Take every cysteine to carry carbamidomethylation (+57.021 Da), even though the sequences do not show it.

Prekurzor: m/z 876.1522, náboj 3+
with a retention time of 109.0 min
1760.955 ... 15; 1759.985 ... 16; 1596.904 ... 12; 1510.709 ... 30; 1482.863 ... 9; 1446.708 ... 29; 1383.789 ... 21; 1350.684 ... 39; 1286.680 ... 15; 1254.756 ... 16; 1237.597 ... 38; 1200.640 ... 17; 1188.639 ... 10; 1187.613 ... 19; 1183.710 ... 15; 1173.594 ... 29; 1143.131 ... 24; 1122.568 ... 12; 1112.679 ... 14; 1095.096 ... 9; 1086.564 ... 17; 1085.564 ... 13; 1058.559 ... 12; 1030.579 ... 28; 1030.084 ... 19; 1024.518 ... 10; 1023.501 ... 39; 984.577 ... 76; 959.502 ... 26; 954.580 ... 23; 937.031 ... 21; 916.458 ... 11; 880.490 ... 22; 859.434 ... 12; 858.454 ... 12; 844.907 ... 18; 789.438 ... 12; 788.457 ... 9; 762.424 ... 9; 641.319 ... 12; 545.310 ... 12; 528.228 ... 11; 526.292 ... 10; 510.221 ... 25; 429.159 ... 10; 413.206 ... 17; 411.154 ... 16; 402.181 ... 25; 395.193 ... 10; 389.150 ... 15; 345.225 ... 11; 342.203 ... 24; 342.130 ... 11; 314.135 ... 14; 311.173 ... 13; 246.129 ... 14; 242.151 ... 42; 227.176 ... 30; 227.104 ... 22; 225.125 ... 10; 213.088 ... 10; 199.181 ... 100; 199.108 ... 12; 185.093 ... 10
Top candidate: IIDPESVIYNVEAAKPVTLQEAVK (99%)
Elemental formula: C119H196N28O38
Theoretical neutral mass: 2625.4265 Da
Error: +3.1 ppm
Explained intensity: 42%
Backbone bonds with an ion: 13 of 23
Measured neutral mass: 2625.435 Da
Ions assigned: a2 = 199.181; b2 = 227.176; int. PES = 314.135; int. DPE = 342.130; b3 = 342.203; int. PESV = 413.206; int. PESVI = 526.292; y21+++ = 762.424; y7 = 788.457; y16++ = 880.490; y17++ = 937.031; y9 = 984.577; y19++ = 1030.084; y19++ 13C = 1030.579; y10 = 1112.679; y21++ = 1143.131; y11 = 1183.710; y22++ = 1200.640; y12 = 1254.756; y13 = 1383.789; y14 = 1482.863; y15 = 1596.904; y16 = 1759.985
Looks chimeric with: IQCIDVSM(ox)MLAEAVR/2 at m/z 876.43, with b2 = 242.151; y3 = 345.225; b3 = 402.181; y5 = 545.310; y7 = 789.438; y9 = 1023.501; y10 = 1122.568; y11 = 1237.597; y12 = 1350.684; y13 = 1510.709

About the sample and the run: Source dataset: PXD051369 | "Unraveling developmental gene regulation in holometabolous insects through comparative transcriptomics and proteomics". In terms of species, the sample is from Bombyx mori. Experimental condition: material: whole animal; time: pupa, day 3 post-pupation; stage: pupa. The protease here was trypsin. Fragmentation by HCD; spectra measured on Orbitrap Exploris 480.